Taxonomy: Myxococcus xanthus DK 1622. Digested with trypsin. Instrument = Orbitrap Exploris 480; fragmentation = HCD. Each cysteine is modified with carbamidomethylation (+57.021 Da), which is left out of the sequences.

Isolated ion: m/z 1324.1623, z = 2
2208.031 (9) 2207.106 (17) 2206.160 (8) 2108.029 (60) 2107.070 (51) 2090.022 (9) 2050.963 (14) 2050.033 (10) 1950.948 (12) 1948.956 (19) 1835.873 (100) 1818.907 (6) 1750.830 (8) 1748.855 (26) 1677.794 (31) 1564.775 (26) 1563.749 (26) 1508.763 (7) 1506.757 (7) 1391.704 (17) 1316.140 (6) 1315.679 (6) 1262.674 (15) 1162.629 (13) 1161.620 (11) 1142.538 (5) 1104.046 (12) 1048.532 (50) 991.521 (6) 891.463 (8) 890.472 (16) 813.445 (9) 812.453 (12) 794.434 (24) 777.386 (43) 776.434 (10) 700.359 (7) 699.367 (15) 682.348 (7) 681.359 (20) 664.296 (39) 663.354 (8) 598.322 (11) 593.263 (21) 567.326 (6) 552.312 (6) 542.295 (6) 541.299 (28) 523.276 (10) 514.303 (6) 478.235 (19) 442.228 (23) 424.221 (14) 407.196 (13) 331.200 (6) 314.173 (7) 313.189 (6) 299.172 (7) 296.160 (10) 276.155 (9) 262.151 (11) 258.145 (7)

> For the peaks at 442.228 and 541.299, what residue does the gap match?
The distance between the peaks is 99.071, which fits the residue mass of valine (V), 99.068.

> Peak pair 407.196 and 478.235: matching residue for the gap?
The separation is 71.039, consistent with alanine (A) at residue mass 71.037.

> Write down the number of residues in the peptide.
Its length is 26 residues.

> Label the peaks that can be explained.
  276.155 y2
  407.196 y3
  478.235 y4
  593.263 y5
  664.296 y6
  777.386 y7
  890.472 y8
  991.521 y9
  1048.532 y10
  1161.620 y11
  1262.674 y12
  1391.704 y13
  1506.757 y14
  1563.749 y15
  1677.794 y16
  1748.855 y17
  1835.873 y18
  1948.956 y19
  2050.033 y20
  314.173 b3
  442.228 b4
  541.299 b5
  598.322 b6
  699.367 b7
  812.453 b8
  258.145 y2-18
  2090.022 y21-17
  296.160 b3-18
  424.221 b4-18
  681.359 b7-18
  682.348 b7-17
  794.434 b8-18
  299.172 AQV internal
  313.189 IAQ internal
  1162.629 y11 iso1

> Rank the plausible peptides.
1. EIAQVGTISANGDETIGTIIADAMEK (99%)

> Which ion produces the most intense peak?
The peak at m/z 1835.873 belongs to y18, i.e. the last 18 residues (SANGDETIGTIIADAMEK), charge 1+.

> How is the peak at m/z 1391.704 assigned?
The peak at m/z 1391.704 is the ion y13, which here means the last 13 residues (ETIGTIIADAMEK), charge 1+.

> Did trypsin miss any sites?
None were missed.

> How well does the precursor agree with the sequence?
Referenced to the computed m/z of 1324.1602, the error is +1.6 ppm.